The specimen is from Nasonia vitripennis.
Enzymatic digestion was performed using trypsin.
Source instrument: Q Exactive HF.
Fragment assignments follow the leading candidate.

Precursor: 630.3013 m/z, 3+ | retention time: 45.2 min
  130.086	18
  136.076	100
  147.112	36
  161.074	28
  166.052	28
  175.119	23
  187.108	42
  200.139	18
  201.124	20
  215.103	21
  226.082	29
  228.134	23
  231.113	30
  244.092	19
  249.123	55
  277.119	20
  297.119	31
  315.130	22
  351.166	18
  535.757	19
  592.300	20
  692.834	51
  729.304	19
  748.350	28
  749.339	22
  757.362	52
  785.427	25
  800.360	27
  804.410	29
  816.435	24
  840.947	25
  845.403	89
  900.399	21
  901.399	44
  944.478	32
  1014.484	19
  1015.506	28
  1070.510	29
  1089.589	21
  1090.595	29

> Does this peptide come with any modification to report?
No modification to report.

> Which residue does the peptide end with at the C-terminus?
It is lysine (K).

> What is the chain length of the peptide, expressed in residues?
16 residues.

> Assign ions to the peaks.
130.086: y1-NH3 | 147.112: y1 | 249.123: a2 | 277.119: b2 | 535.757: y9^2 | 592.300: y10^2 | 692.834: y12^2 | 748.350: y13-H2O^2 | 749.339: b13^2 | 757.362: y13^2 | 900.399: y7 | 1070.510: y9

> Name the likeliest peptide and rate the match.
EFVESNLGLNHEQNMK, probability 99%